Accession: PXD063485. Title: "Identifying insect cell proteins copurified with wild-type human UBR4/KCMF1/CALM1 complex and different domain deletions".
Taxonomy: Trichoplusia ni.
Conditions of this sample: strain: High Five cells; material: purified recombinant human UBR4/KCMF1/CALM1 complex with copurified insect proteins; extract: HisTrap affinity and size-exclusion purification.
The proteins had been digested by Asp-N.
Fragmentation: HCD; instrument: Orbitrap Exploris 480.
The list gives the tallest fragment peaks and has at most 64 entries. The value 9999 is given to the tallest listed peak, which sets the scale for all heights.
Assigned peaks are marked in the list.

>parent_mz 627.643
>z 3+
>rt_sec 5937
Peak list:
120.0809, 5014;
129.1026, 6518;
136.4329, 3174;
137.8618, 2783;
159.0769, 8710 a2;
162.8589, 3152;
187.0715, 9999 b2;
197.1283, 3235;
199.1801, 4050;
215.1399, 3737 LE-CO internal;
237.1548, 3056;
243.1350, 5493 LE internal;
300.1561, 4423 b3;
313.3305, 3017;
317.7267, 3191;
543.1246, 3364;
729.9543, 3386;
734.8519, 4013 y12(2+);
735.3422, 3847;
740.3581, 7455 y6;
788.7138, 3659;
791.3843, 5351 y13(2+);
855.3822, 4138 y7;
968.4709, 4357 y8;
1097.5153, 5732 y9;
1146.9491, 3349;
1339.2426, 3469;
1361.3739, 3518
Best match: DALLEELELDHRANGW (fairly high, 90%)
Modified residues: none
Elemental formula: C82H125N23O28
Cleavages seen: 7 of 15
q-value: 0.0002
Measured neutral mass: 1879.907 Da
Stretches of unproven order: D1-A2, E5-L7, H11-W16